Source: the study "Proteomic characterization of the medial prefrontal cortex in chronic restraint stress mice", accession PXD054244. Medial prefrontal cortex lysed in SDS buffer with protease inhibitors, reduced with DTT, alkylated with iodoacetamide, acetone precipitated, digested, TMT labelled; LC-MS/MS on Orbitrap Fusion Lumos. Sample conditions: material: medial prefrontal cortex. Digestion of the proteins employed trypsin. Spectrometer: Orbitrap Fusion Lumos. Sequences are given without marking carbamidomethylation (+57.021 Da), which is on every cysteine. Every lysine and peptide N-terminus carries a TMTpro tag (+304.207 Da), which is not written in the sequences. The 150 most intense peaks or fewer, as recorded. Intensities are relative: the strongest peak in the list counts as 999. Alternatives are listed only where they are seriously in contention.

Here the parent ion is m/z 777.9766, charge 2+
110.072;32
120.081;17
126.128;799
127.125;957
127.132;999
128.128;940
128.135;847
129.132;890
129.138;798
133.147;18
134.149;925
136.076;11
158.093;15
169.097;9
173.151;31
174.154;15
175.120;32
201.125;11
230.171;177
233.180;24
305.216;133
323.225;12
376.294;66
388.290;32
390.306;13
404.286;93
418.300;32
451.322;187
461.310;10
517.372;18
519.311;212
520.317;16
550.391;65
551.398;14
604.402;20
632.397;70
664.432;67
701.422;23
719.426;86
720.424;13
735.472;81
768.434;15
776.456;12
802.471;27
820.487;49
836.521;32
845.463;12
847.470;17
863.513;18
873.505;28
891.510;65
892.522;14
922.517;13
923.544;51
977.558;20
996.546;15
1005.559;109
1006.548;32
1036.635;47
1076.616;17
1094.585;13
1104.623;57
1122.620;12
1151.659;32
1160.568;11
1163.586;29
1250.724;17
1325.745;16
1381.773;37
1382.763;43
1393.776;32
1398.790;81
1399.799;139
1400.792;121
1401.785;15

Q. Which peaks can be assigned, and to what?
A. y_1 = 451.322, y_2 = 550.391, y_3 = 664.432, y_4 = 735.472, y_5 = 836.521, y_6 = 923.544, y_7 = 1036.635, y_8 = 1151.659, b_1 = 404.286, b_2 = 519.311, b_3 = 632.397, b_4 = 719.426, b_5 = 820.487, b_6 = 891.510, b_7 = 1005.559, b_8 = 1104.623, b_4-H2O = 701.422, b_5-H2O = 802.471, b_6-H2O = 873.505, a_1 = 376.294, a_3 = 604.402, a_6 = 863.513, a_7 = 977.558, internal LS = 201.125, whole tag = 305.216, reporter ion = 126.128, reporter ion = 127.125, reporter ion = 127.132, reporter ion = 128.128, reporter ion = 128.135, reporter ion = 129.132, reporter ion = 129.138, reporter ion = 133.147, reporter ion = 134.149, b_2 M+1 = 520.317, y_2 M+1 = 551.398, b_4 M+1 = 720.424

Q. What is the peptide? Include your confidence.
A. VDLSTANVK - firm, 99%

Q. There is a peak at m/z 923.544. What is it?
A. The peak at m/z 923.544 is the ion y_6, which here means the last 6 residues (STANVK), charge 1+.

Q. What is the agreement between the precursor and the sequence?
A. Calc. m/z 777.9710, error +7.2 ppm.